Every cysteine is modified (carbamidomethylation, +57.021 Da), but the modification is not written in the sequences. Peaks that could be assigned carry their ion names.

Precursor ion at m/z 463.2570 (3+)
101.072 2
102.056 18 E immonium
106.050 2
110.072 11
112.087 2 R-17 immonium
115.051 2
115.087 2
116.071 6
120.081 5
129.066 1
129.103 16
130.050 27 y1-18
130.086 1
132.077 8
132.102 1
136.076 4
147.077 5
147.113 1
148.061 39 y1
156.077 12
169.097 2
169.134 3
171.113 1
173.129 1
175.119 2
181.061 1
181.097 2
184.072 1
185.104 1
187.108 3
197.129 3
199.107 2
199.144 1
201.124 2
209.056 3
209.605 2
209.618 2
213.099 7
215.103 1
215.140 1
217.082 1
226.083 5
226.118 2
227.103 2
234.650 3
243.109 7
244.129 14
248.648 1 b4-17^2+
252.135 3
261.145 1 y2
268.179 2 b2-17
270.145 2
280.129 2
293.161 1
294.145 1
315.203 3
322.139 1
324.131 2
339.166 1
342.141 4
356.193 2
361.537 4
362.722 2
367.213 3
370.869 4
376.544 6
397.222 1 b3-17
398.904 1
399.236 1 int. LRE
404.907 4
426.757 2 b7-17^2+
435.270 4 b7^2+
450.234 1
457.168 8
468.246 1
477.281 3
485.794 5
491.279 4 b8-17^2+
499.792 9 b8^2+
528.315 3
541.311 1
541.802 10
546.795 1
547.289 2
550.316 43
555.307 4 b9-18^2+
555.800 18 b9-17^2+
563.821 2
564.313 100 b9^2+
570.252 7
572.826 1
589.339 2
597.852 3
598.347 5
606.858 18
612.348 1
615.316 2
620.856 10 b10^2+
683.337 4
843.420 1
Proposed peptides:
* KREVSLREEIE, probability 90%
PTMs: none | Chemical formula: C58H102N18O21 | Theoretical neutral mass: 1386.7467 Da | Bond coverage: 4 of 10 | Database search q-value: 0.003 | Protein: Thymosin beta (BOX15_Mlig016979g1, A0A267DFY6) | Taxon: Macrostomum lignano | Precursor neutral mass: 1386.749 Da | Residues the ladder does not order: K1-R7

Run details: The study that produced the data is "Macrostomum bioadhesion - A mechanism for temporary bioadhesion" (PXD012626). Sample source (organism): Macrostomum lignano. Enzyme used for proteolysis: Lys-N. The measurements used Q Exactive as the mass spectrometer and HCD for fragmentation.